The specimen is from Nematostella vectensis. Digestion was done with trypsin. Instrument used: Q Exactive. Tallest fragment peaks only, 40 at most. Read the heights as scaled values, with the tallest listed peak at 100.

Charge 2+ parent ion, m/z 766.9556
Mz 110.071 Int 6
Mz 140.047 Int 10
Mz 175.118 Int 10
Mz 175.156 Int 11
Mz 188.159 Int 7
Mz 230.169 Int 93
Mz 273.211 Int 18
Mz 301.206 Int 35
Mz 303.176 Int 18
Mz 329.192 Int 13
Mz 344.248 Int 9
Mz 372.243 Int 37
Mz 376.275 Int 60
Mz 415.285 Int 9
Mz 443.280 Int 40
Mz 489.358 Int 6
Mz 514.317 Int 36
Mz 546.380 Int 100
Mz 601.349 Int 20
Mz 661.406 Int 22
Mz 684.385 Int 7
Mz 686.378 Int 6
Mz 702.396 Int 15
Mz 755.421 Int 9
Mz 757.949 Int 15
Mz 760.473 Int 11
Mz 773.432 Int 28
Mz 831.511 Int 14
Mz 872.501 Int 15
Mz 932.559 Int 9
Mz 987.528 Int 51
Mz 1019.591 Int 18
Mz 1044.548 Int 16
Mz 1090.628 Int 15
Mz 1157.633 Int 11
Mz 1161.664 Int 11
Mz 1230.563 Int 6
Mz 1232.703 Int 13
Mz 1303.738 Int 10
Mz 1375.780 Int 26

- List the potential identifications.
  (tmt)-AAAASTAVDGIK(tmt)
Probability: 99%

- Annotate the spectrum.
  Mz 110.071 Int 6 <unassigned>
Mz 140.047 Int 10 <unassigned>
Mz 175.118 Int 10 <unassigned>
Mz 175.156 Int 11 <unassigned>
Mz 188.159 Int 7 <unassigned>
Mz 230.169 Int 93 <cleaved tag>
Mz 273.211 Int 18 <a1>
Mz 301.206 Int 35 <b1>
Mz 303.176 Int 18 <unassigned>
Mz 329.192 Int 13 <unassigned>
Mz 344.248 Int 9 <a2>
Mz 372.243 Int 37 <b2>
Mz 376.275 Int 60 <y1>
Mz 415.285 Int 9 <a3>
Mz 443.280 Int 40 <b3>
Mz 489.358 Int 6 <y2>
Mz 514.317 Int 36 <b4>
Mz 546.380 Int 100 <y3>
Mz 601.349 Int 20 <b5>
Mz 661.406 Int 22 <y4>
Mz 684.385 Int 7 <b6-H2O>
Mz 686.378 Int 6 <unassigned>
Mz 702.396 Int 15 <b6>
Mz 755.421 Int 9 <b7-H2O>
Mz 757.949 Int 15 <p-H2O^2>
Mz 760.473 Int 11 <y5>
Mz 773.432 Int 28 <b7>
Mz 831.511 Int 14 <y6>
Mz 872.501 Int 15 <b8>
Mz 932.559 Int 9 <y7>
Mz 987.528 Int 51 <b9>
Mz 1019.591 Int 18 <y8>
Mz 1044.548 Int 16 <b10>
Mz 1090.628 Int 15 <y9>
Mz 1157.633 Int 11 <b11>
Mz 1161.664 Int 11 <y10>
Mz 1230.563 Int 6 <unassigned>
Mz 1232.703 Int 13 <y11>
Mz 1303.738 Int 10 <unassigned>
Mz 1375.780 Int 26 <unassigned>